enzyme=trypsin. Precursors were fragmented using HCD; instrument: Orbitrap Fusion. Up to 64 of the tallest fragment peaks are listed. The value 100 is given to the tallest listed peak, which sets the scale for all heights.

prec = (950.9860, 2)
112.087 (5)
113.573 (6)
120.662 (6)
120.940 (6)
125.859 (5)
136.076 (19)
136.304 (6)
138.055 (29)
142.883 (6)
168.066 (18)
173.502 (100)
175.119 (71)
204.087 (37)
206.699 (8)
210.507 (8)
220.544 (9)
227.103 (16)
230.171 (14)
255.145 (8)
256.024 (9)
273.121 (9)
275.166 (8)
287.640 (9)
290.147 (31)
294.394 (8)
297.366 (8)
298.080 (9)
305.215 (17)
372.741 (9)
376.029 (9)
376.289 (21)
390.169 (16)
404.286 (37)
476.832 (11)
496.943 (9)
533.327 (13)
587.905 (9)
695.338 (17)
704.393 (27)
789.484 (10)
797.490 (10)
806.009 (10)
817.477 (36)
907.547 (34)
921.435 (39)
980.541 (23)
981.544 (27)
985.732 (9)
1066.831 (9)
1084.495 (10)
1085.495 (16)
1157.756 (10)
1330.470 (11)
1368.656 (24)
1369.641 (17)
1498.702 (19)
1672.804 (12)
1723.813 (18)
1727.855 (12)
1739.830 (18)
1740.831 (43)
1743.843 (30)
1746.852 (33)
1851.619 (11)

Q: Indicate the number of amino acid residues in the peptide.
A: 13 amino acid residues.

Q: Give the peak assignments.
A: y(1)+ 175.119 | y(2)+ 290.147 | y(5)+ 695.338 | y(7)+ 921.435 | y(8)+ 1084.495 | y(11)+ 1368.656 | b(1)+ 404.286 | b(2)+ 533.327 | b(4)+ 704.393 | b(5)+ 817.477 | b(6)+ 980.541 | y(2)-NH3+ 273.121 | a(1)+ 376.289 | a(5)+ 789.484 | int(YPE) 390.169 | immonium R-NH3 112.087 | immonium Y 136.076 | intact tag 305.215 | b(6)+ M+1 981.544

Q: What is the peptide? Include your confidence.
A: [TMTpro]-VEGNLYPEYLEDR
Reliability: confident, 99%